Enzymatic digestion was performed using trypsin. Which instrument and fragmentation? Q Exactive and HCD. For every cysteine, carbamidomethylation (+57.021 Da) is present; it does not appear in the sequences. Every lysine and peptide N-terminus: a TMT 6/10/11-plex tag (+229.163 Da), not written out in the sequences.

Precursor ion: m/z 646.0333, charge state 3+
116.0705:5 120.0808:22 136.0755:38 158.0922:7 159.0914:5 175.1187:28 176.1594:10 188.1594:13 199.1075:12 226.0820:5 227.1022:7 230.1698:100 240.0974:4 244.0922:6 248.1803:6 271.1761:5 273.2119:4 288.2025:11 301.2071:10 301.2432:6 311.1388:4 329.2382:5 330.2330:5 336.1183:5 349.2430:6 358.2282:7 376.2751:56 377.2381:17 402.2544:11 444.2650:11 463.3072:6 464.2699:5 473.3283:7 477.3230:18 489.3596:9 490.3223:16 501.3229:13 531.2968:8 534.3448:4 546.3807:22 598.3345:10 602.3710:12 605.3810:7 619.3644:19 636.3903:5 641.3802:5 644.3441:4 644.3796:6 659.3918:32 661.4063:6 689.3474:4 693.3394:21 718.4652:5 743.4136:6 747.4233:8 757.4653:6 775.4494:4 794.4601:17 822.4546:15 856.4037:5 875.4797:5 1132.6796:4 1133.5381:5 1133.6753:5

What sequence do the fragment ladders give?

With a charge of 3+, the precursor at m/z 646.0333 amounts to 1935.078 Da as a neutral molecule.

y series, C-terminal residue first, counted from water plus a proton (19.018):
y1 376.2751: +357.2573 = K(+229.16)
y2 489.3596: +113.0845 = L/I
y3 546.3807: +57.0211 = G
y4 661.4063: +115.0256 = D
y5 775.4494: +114.0431 = N
From the last y ion to the whole peptide (MH+): 1160.64 = a gap (residues unknown)

For the b series, read from the N-terminus and start from a proton (1.007):
b1 301.2071: +300.1998 = A with the terminal +229.16
b2 402.2544: +101.0473 = T
b3 501.3229: +99.0685 = V
b4 602.3710: +101.0481 = T
b5 659.3918: +57.0208 = G
b6 822.4546: +163.0628 = Y

b 822.4546 plus y 775.4494 differs from the neutral mass plus two protons by 339.19 = a gap (residues unknown)

That gives ATVTGY<gap 339.19>NDGLK; these steps do not settle the rest. Read L as L or I.

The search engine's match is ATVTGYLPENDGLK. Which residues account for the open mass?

Gap 339.19 -> LPE (339.179)
The whole peptide comes to 1935.072 Da, against 1935.078 measured.

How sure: 99%
Matched peaks: {"136.08": "imm. Y", "230.17": "cleaved tag", "273.21": "a1", "301.21": "b1", "376.28": "y1", "402.25": "b2", "473.33": "a3", "489.36": "y2", "501.32": "b3", "546.38": "y3", "602.37": "b4", "641.38": "b5-H2O", "644.38": "y4-NH3", "659.39": "b5", "661.41": "y4", "775.45": "y5", "794.46": "a6", "822.45": "b6"}